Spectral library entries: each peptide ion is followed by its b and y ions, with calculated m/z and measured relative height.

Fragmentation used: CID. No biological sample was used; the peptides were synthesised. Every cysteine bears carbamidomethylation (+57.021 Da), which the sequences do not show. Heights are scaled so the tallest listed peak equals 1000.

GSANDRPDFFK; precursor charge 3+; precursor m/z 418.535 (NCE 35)
145.061: 50 (b2),
147.113: 2 (y1),
216.098: 4 (b3),
278.642: 4 (y4²⁺),
301.138: 7 (b6²⁺),
327.168: 33 (y5²⁺),
330.141: 6 (b4),
405.219: 25 (y6²⁺),
407.178: 168 (b8²⁺),
441.250: 12 (y3),
445.168: 3 (b5),
462.732: 71 (y7²⁺),
480.712: 1 (b9²⁺),
519.754: 251 (y8²⁺),
555.272: 1000 (y9²⁺),
598.788: 11 (y10²⁺),
601.269: 6 (b6),
653.329: 18 (y5),
809.430: 1 (y6)

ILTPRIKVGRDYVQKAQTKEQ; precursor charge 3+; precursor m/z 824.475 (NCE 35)
253.134: 2 (y4²⁺),
276.119: 6 (y2),
317.164: 1 (y5²⁺),
328.223: 8 (b3),
347.734: 2 (b6²⁺),
404.214: 33 (y3),
416.730: 1 (y7²⁺),
425.276: 3 (b4),
461.316: 3 (b8²⁺),
489.827: 1 (b9²⁺),
505.262: 39 (y4),
530.293: 7 (y9²⁺),
567.877: 57 (b10²⁺),
581.377: 15 (b5),
611.825: 12 (y10²⁺),
625.391: 165 (b11²⁺),
633.320: 26 (y5),
669.338: 28 (y11²⁺),
694.461: 36 (b6),
704.357: 51 (y6),
706.922: 32 (b12²⁺),
747.389: 16 (y12²⁺),
756.456: 65 (b13²⁺),
775.900: 1000 (y13²⁺),
825.434: 1 (y14²⁺),
832.452: 17 (y7),
884.533: 229 (b15²⁺),
889.481: 11 (y15²⁺),
920.052: 79 (b16²⁺),
921.624: 24 (b8),
946.023: 25 (y16²⁺),
960.511: 11 (y8),
978.646: 15 (b9),
984.081: 307 (b17²⁺),
1024.074: 7 (y17²⁺),
1034.605: 52 (b18²⁺),
1059.579: 22 (y9),
1072.600: 18 (y18²⁺),
1098.652: 367 (b19²⁺),
1134.747: 6 (b10),
1163.174: 117 (b20²⁺),
1179.666: 2 (y20²⁺),
1222.643: 47 (y10),
1249.774: 15 (b11),
1337.670: 18 (y11),
1412.837: 1 (b12),
1493.771: 1 (y12),
1511.906: 1 (b13),
1639.964: 1 (b14),
1649.861: 1 (y14)

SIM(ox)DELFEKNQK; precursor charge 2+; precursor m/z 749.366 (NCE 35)
275.171: 66 (y2),
348.159: 70 (b3),
389.214: 386 (y3),
397.214: 24 (y6²⁺),
453.756: 19 (y7²⁺),
463.186: 151 (b4),
517.309: 424 (y4),
518.277: 202 (y8²⁺),
555.263: 9 (b9²⁺),
575.791: 95 (y9²⁺),
592.228: 142 (b5),
612.284: 43 (b10²⁺),
646.352: 392 (y5),
649.308: 1000 (y10²⁺),
676.314: 77 (b11²⁺),
705.312: 186 (b6),
793.420: 609 (y6),
852.381: 75 (b7),
906.504: 435 (y7),
981.423: 135 (b8),
1035.547: 461 (y8),
1109.518: 52 (b9),
1150.574: 310 (y9),
1223.561: 77 (b10),
1297.609: 95 (y10),
1351.620: 139 (b11)

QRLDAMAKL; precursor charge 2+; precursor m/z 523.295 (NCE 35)
257.143: 1 (b4²⁺),
260.197: 142 (y2),
267.159: 2 (y5²⁺),
285.167: 12 (b2),
331.234: 78 (y3),
358.181: 26 (b6²⁺),
381.215: 6 (y7²⁺),
393.700: 24 (b7²⁺),
398.251: 10 (b3),
457.747: 133 (b8²⁺),
462.274: 16 (y4),
513.278: 154 (b4),
533.312: 112 (y5),
584.315: 65 (b5),
648.339: 8 (y6),
715.356: 353 (b6),
761.423: 14 (y7),
786.393: 1000 (b7),
914.488: 84 (b8),
917.524: 9 (y8)

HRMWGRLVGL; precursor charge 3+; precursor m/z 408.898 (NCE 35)
132.102: 120 (y1),
147.587: 30 (b2²⁺),
189.123: 134 (y2),
213.108: 21 (b3²⁺),
279.192: 8 (y5²⁺),
288.192: 21 (y3),
294.167: 51 (b2),
306.147: 49 (b4²⁺),
307.703: 21 (y6²⁺),
334.658: 48 (b5²⁺),
401.276: 12 (y4),
412.708: 66 (b6²⁺),
425.208: 21 (b3),
466.263: 11 (y8²⁺),
469.251: 122 (b7²⁺),
518.785: 398 (b8²⁺),
544.313: 293 (y9²⁺),
547.295: 1000 (b9²⁺),
557.377: 102 (y5),
611.287: 11 (b4),
614.398: 130 (y6),
668.309: 21 (b5),
800.478: 34 (y7),
824.410: 2 (b6),
931.518: 21 (y8),
937.494: 1 (b7)

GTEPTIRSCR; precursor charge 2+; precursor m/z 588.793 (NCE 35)
175.119: 15 (y1),
288.119: 3 (b3),
335.150: 15 (y2),
346.187: 18 (y5²⁺),
378.206: 4 (b7²⁺),
385.172: 2 (b4),
396.711: 4 (y6²⁺),
422.182: 91 (y3),
445.237: 1000 (y7²⁺),
486.219: 6 (b5),
509.759: 63 (y8²⁺),
560.282: 16 (y9²⁺),
578.283: 10 (y4),
599.304: 5 (b6),
691.367: 7 (y5),
755.405: 37 (b7),
792.414: 5 (y6),
842.437: 8 (b8),
889.467: 24 (y7),
1002.467: 64 (b9),
1018.510: 1 (y8)

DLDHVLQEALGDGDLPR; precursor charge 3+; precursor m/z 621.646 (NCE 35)
229.118: 4 (b2),
272.172: 127 (y2),
336.669: 1 (y6²⁺),
344.145: 1 (b3),
385.256: 52 (y3),
411.211: 7 (b7²⁺),
421.722: 74 (y8²⁺),
457.241: 14 (y9²⁺),
475.733: 42 (b8²⁺),
481.204: 2 (b4),
500.283: 69 (y4),
511.251: 474 (b9²⁺),
521.762: 20 (y10²⁺),
557.304: 187 (y5),
567.793: 1000 (b10²⁺),
580.273: 6 (b5),
585.791: 16 (y11²⁺),
596.304: 383 (b11²⁺),
653.817: 163 (b12²⁺),
672.331: 221 (y6),
682.328: 77 (b13²⁺),
693.357: 24 (b6),
729.353: 767 (y7),
739.842: 106 (b14²⁺),
796.384: 397 (b15²⁺),
821.415: 32 (b7),
842.437: 97 (y8),
844.910: 22 (b16²⁺),
874.452: 3 (y16²⁺),
913.474: 8 (y9),
950.458: 19 (b8),
1021.495: 205 (b9),
1042.516: 6 (y10),
1134.579: 13 (b10),
1191.600: 1 (b11),
1306.627: 1 (b12)

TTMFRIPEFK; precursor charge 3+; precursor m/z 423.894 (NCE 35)
147.113: 3 (y1),
203.103: 107 (b2),
212.116: 1 (y3²⁺),
260.642: 10 (y4²⁺),
294.181: 109 (y2),
317.184: 2 (y5²⁺),
319.160: 5 (b5²⁺),
334.143: 5 (b3),
375.702: 29 (b6²⁺),
395.235: 10 (y6²⁺),
424.228: 1 (b7²⁺),
468.769: 124 (y7²⁺),
481.212: 3 (b4),
488.750: 55 (b8²⁺),
520.277: 39 (y4),
534.289: 1000 (y8²⁺),
562.284: 7 (b9²⁺),
584.813: 123 (y9²⁺),
633.361: 2 (y5),
637.313: 6 (b5),
750.397: 7 (b6),
976.492: 1 (b8)

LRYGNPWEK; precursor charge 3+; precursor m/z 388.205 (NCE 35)
147.113: 16 (y1),
217.132: 1 (b3²⁺),
245.642: 4 (b4²⁺),
270.192: 17 (b2),
276.155: 18 (y2),
280.147: 1000 (y4²⁺),
302.664: 155 (b5²⁺),
337.169: 11 (y5²⁺),
351.190: 35 (b6²⁺),
365.680: 9 (y6²⁺),
433.256: 4 (b3),
444.230: 26 (b7²⁺),
447.211: 24 (y7²⁺),
462.235: 43 (y3),
490.277: 60 (b4),
508.751: 27 (b8²⁺),
525.262: 8 (y8²⁺),
559.287: 270 (y4),
604.320: 165 (b5),
673.330: 2 (y5),
701.373: 1 (b6),
730.352: 1 (y6),
887.452: 1 (b7)

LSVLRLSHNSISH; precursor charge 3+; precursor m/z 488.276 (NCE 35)
156.077: 83 (y1),
201.123: 84 (b2),
243.109: 46 (y2),
279.138: 7 (y5²⁺),
285.192: 2 (b5²⁺),
300.192: 12 (b3),
341.734: 6 (b6²⁺),
347.667: 61 (y6²⁺),
356.193: 27 (y3),
385.250: 24 (b7²⁺),
391.183: 14 (y7²⁺),
413.276: 9 (b4),
443.225: 108 (y4),
447.725: 18 (y8²⁺),
453.780: 228 (b8²⁺),
510.801: 140 (b9²⁺),
525.776: 84 (y9²⁺),
554.317: 87 (b10²⁺),
557.268: 167 (y5),
569.377: 36 (b5),
582.318: 439 (y10²⁺),
610.859: 36 (b11²⁺),
631.852: 1000 (y11²⁺),
654.375: 286 (b12²⁺),
675.368: 873 (y12²⁺),
682.461: 37 (b6),
694.327: 41 (y6),
769.493: 57 (b7),
781.359: 13 (y7),
894.443: 5 (y8),
906.552: 9 (b8),
1020.595: 13 (b9),
1107.627: 25 (b10)

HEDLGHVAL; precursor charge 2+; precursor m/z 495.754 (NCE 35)
203.139: 24 (y2),
220.137: 1 (y4²⁺),
267.109: 17 (b2),
276.624: 1 (b5²⁺),
302.207: 12 (y3),
305.190: 1 (y6²⁺),
345.154: 319 (b6²⁺),
362.703: 3 (y7²⁺),
382.136: 26 (b3),
394.688: 331 (b7²⁺),
427.224: 2 (y8²⁺),
430.206: 1000 (b8²⁺),
439.266: 71 (y4),
495.220: 1 (b4),
496.288: 1 (y5),
552.241: 10 (b5),
609.372: 17 (y6),
689.300: 81 (b6),
724.399: 29 (y7),
788.369: 29 (b7),
853.441: 13 (y8),
859.406: 76 (b8)

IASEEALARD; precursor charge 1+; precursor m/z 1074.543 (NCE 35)
361.183: 18 (y3),
401.203: 5 (b4),
474.267: 27 (y4),
530.246: 29 (b5),
545.304: 423 (y5),
601.283: 146 (b6),
674.347: 460 (y6),
714.367: 65 (b7),
785.404: 72 (b8),
803.389: 41 (y7),
890.421: 130 (y8),
941.505: 1000 (b9),
961.458: 70 (y9)

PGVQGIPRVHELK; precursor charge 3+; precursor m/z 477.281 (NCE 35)
147.113: 31 (y1),
155.081: 37 (b2),
195.123: 12 (y3²⁺),
254.150: 41 (b3),
260.197: 353 (y2),
263.653: 2 (y4²⁺),
313.187: 43 (y5²⁺),
382.208: 57 (b4),
389.239: 10 (y3),
391.238: 52 (y6²⁺),
403.238: 35 (b8²⁺),
439.230: 99 (b5),
452.772: 13 (b9²⁺),
496.306: 13 (y8²⁺),
521.301: 72 (b10²⁺),
524.817: 135 (y9²⁺),
552.314: 37 (b6),
585.823: 1000 (b11²⁺),
588.846: 164 (y10²⁺),
625.367: 12 (y5),
638.380: 203 (y11²⁺),
642.365: 402 (b12²⁺),
649.367: 29 (b7),
666.891: 427 (y12²⁺),
781.468: 1 (y6),
805.468: 10 (b8),
878.521: 13 (y7),
904.536: 8 (b9),
1048.626: 1 (y9),
1170.638: 2 (b11)

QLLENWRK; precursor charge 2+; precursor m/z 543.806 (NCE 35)
242.150: 246 (b2),
303.214: 78 (y2),
355.234: 188 (b3),
366.693: 69 (y5²⁺),
423.235: 265 (y6²⁺),
470.754: 645 (b7²⁺),
479.777: 266 (y7²⁺),
484.277: 71 (b4),
489.293: 147 (y3),
598.320: 17 (b5),
603.336: 445 (y4),
732.379: 449 (y5),
784.399: 9 (b6),
845.463: 1000 (y6),
940.500: 179 (b7),
958.547: 139 (y7)